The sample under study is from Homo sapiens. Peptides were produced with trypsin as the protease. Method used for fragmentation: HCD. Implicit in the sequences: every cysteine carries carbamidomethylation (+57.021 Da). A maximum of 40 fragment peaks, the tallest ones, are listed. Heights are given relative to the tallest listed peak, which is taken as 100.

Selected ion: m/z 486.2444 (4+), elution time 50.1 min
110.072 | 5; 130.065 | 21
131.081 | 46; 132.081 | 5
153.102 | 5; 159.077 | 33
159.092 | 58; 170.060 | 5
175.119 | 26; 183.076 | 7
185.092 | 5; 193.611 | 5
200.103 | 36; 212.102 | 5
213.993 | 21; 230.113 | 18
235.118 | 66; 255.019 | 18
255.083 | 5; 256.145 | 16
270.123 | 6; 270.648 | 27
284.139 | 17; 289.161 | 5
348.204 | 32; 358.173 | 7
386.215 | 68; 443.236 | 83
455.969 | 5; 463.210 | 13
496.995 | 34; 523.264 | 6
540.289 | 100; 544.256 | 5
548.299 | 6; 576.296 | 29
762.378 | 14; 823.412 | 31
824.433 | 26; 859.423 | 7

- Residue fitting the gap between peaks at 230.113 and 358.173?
  The residue matching the gap of 128.060 is glutamine (Q), residue mass 128.059.

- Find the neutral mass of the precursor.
  Result 1940.948 Da; calc: (m/z − 1.00728) × 4.

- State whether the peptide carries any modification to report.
  Negative.

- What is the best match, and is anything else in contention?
  1) SAAQWPMPHIPWPGPNR	99%

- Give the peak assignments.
  m/z 110.072: H immonium
m/z 131.081: a2+
m/z 159.077: b2+
m/z 159.092: W immonium
m/z 175.119: y1+
m/z 193.611: y3++
m/z 200.103: internal AQ
m/z 212.102: b3-H2O+
m/z 230.113: b3+
m/z 235.118: internal PH
m/z 256.145: internal WP-CO
m/z 270.648: y5++
m/z 284.139: internal WP
m/z 289.161: y2+
m/z 348.204: internal PHI
m/z 358.173: b4+
m/z 386.215: y3+
m/z 443.236: y4+
m/z 463.210: internal PMPH
m/z 523.264: y5-NH3+
m/z 540.289: y5+
m/z 544.256: b5+
m/z 576.296: internal PMPHI

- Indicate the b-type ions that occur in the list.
  b2, b3, b4 and b5.

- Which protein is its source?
  Protein mab-21-like 2 (MAB21L2, Q9Y586), residues 183 to 199.